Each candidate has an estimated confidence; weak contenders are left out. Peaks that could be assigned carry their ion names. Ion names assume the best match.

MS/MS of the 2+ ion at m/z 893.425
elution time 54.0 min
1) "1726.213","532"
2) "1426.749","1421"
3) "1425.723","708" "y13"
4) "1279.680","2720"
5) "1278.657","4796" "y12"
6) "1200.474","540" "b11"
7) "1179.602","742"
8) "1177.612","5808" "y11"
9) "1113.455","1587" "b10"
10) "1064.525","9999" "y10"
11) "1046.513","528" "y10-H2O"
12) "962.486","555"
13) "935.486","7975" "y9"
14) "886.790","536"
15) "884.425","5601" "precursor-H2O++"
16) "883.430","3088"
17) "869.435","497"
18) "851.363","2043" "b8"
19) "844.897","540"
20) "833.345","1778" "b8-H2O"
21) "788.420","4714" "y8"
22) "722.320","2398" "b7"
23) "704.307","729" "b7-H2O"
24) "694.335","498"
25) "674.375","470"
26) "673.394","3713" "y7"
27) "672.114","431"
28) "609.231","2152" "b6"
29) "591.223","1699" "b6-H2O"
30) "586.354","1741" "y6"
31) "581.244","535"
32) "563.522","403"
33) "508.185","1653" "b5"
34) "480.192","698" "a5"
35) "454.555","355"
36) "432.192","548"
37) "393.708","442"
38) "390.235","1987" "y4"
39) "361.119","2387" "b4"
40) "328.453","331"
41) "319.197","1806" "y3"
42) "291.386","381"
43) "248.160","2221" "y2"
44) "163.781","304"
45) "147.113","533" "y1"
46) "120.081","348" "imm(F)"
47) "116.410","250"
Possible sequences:
  MGGDFTLEFDSPVAATK, probability 99%
Mods: none
Formula: C79H120N18O27S
Calculated monoisotopic mass: 1784.8291 Da
Intensity explained: 82%
Protein match: Ameloblastin (AMBN, Q9NP70)
Residues: 298-314
Organism: Homo sapiens
Observed mass: 1784.835 Da
Order not fixed by the main ion series: M1-D4, P12-V13

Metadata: Sample from Homo sapiens. Ions fragmented via HCD.